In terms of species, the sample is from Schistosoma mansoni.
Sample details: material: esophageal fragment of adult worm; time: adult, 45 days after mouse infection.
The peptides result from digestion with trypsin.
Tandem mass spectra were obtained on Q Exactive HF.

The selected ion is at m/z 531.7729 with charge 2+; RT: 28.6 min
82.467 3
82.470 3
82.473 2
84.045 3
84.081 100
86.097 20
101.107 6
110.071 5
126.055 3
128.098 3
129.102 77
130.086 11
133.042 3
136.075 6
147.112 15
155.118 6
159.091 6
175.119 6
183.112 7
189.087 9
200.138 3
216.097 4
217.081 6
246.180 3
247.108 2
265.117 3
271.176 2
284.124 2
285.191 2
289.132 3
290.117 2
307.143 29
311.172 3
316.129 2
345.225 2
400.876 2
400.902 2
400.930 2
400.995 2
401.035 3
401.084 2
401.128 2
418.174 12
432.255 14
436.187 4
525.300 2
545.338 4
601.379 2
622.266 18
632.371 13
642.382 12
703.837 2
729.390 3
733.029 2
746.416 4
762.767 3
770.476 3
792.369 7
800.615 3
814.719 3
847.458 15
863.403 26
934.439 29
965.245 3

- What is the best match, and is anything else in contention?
  KAAGIWEC[Carbamidomethyl]K
Confidence in the match: 99%
Alternative assignments: none in contention

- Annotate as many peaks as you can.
  - imm E-H2O, 84.045
- imm K-NH3, 84.081
- imm L/I, 86.097
- a1, 101.107
- y1-H2O, 129.102
- y1-NH3, 130.086
- imm C(cam), 133.042
- y1, 147.112
- imm W, 159.091
- b2-NH3, 183.112
- b2, 200.138
- b3, 271.176
- y2-H2O, 289.132
- y2-NH3, 290.117
- y2, 307.143
- b4-NH3, 311.172
- y3-H2O, 418.174
- y3, 436.187
- y4, 622.266
- y6, 792.369
- y7, 863.403
- y8, 934.439

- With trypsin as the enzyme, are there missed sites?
  Missed cleavage count: 1; located after K1.

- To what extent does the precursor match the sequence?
  Error -1.5 ppm vs. calculated m/z 531.7737.

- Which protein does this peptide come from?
  Large ribosomal subunit protein eL43 (O17307), residues 49 to 57 (other genes whose proteins hold it: 1).